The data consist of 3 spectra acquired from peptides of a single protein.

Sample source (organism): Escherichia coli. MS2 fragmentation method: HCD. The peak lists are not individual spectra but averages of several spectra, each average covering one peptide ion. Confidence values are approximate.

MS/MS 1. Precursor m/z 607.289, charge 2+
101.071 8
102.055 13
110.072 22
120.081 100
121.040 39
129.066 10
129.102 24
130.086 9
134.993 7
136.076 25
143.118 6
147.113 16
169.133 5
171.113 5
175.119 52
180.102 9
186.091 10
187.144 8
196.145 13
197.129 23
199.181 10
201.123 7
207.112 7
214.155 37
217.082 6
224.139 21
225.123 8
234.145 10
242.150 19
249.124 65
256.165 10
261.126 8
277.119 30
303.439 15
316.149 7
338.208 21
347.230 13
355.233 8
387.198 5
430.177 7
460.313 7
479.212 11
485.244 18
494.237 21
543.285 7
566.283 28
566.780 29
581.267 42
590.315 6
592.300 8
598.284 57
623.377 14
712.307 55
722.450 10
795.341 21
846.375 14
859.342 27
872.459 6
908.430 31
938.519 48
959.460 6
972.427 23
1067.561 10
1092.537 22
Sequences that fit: {"QLLM[Oxidation]MSGFDR": 0.99}
What each peak is: 175.119: y1 | 494.237: y4 | 581.267: y5 | 712.307: y6 | 859.342: y7 | 430.177: y7^2 | 972.427: y8 | 242.150: b2 | 355.233: b3 | 795.341: y7-64 | 908.430: y8-64 | 224.139: b2-18 | 225.123: b2-17 | 338.208: b3-17 | 485.244: b4-17 | 101.071: a1 | 214.155: a2 | 598.284: precursor-18^2 | 261.126: internal-LM[Oxidation] | 120.081: imm. F

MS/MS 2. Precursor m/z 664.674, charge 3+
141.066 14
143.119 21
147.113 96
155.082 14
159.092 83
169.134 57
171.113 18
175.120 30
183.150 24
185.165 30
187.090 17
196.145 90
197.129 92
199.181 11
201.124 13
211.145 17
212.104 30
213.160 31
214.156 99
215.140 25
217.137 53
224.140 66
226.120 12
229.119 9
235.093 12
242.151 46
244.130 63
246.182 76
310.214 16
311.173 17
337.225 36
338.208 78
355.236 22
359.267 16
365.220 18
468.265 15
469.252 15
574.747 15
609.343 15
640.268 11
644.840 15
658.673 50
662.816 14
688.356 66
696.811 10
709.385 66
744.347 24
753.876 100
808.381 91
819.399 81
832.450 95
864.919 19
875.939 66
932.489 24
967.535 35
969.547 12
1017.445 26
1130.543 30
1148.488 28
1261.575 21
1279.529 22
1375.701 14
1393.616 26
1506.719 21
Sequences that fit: {"QLLMMSGFDRYYQIVK": 0.99}
What each peak is: 147.113: y1 | 246.182: y2 | 359.267: y3 | 969.547: y7 | 644.840: y10^2 | 1375.701: y11 | 688.356: y11^2 | 753.876: y12^2 | 819.399: y13^2 | 875.939: y14^2 | 932.489: y15^2 | 242.151: b2 | 355.236: b3 | 224.140: b2-18 | 337.225: b3-18 | 338.208: b3-17 | 468.265: b4-18 | 469.252: b4-17 | 744.347: b7-17 | 662.816: b11-18^2 | 808.381: b13-18^2 | 864.919: b14-18^2 | 214.156: a2 | 658.673: precursor-18^3 | 185.165: internal-IV-28 | 213.160: internal-IV

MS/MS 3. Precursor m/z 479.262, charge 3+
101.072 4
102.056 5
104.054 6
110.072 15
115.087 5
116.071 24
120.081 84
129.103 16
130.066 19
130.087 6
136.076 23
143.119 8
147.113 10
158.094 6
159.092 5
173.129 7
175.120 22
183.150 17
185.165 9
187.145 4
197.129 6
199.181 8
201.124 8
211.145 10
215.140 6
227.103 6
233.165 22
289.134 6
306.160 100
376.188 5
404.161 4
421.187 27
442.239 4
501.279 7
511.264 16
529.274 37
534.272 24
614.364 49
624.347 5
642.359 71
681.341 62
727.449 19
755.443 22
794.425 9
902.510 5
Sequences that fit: {"RDLGSLIFIDMR": 0.99}
What each peak is: 175.120: y1 | 306.160: y2 | 421.187: y3 | 534.272: y4 | 681.341: y5 | 794.425: y6 | 442.239: b4 | 529.274: b5 | 642.359: b6 | 755.443: b7 | 902.510: b8 | 158.094: y1-17 | 289.134: y2-17 | 404.161: y3-17 | 511.264: b5-18 | 624.347: b6-18 | 501.279: a5 | 614.364: a6 | 727.449: a7 | 173.129: internal-SL-28 | 201.124: internal-SL | 376.188: internal-FID | 104.054: imm. M | 120.081: imm. F

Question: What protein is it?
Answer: Aspartate--tRNA ligase (aspS, P21889).

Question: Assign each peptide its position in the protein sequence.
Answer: RDLGSLIFIDMR (28-39), QLLMMSGFDR (199-208), QLLMMSGFDRYYQIVK (199-214).

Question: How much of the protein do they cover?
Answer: 28 of 590 residues covered (5%).